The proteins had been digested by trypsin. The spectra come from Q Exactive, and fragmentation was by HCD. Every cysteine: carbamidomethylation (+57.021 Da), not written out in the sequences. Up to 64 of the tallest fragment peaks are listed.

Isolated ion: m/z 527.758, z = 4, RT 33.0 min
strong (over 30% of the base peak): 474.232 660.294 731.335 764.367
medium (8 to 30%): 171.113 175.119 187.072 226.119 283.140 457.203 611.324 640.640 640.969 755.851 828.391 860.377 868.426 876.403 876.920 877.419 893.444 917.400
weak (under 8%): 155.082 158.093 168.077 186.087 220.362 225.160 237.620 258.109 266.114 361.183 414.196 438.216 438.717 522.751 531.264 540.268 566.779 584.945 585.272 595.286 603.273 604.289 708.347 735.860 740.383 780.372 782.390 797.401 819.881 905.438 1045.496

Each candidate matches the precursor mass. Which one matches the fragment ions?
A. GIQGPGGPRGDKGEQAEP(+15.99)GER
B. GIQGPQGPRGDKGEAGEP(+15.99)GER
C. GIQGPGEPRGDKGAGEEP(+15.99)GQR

The answer is B, GIQGPQGPRGDKGEAGEP(+15.99)GER. A count of matched b and y ions gives 10 for A, 17 for B and 8 for C.

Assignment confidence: 0.90
Peak annotations: 155.082 (int. GP); 158.093 (y1-NH3); 171.113 (b2); 175.119 (y1); 186.087 (int. QG); 187.072 (int. GE); 226.119 (int. PQ); 237.620 (y4^2); 258.109 (int. GEA); 283.140 (int. QGP); 361.183 (y3); 457.203 (y4-NH3); 474.232 (y4); 584.945 (y17^3); 585.272 (y5-H2O); 603.273 (y5); 611.324 (int. PRGDKG); 660.294 (y6); 731.335 (y7); 735.860 (y14^2); 755.851 (y15-NH3^2); 764.367 (y15^2); 819.881 (y16-NH3^2); 828.391 (y16^2); 860.377 (y8); 876.920 (y17^2); 877.419 (y17^2+i); 905.438 (y18^2); 917.400 (y9); 1045.496 (y10)